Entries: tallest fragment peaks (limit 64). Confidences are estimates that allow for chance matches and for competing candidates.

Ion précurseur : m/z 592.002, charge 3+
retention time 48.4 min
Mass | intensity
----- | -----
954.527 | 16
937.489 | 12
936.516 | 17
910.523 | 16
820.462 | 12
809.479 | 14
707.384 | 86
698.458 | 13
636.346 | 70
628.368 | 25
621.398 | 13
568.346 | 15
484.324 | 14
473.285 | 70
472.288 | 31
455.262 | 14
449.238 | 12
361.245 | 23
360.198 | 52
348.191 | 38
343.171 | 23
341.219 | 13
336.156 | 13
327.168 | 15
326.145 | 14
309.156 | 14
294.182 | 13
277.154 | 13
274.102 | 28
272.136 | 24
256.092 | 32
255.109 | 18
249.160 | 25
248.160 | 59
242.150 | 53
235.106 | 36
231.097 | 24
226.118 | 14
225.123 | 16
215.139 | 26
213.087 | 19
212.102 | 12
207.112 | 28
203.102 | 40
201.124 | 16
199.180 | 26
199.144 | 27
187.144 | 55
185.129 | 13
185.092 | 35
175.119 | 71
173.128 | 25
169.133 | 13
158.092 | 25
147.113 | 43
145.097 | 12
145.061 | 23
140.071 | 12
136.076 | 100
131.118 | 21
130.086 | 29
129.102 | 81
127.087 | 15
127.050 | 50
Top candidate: GDTIKLPAGTIAYLANR
Estimated confidence: almost certain, 99%
Modified residues: none; Monoisotopic mass: 1772.9785 Da; Intensity explained: 42%; Order not shown by the fragments: G1-T3, I4-L6, P7-T10, A15-N16
Peak labels: 136.076 [Y immonium]; 145.061 [a2]; 158.092 [y1-NH3]; 175.119 [y1]; 226.118 [int(PAG)]; 256.092 [b3-H2O]; 272.136 [y2-NH3]; 274.102 [b3]; 327.168 [int(PAGT)]; 343.171 [y3-NH3]; 348.191 [int(IAY)]; 360.198 [y3]; 449.238 [int(TIAY)]; 473.285 [y4]; 628.368 [b6]; 636.346 [y5]; 707.384 [y6]; 820.462 [y7]; 936.516 [b10-H2O]; 937.489 [b10-NH3]; 954.527 [b10]

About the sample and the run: The protease used was trypsin. How were the ions fragmented? By HCD.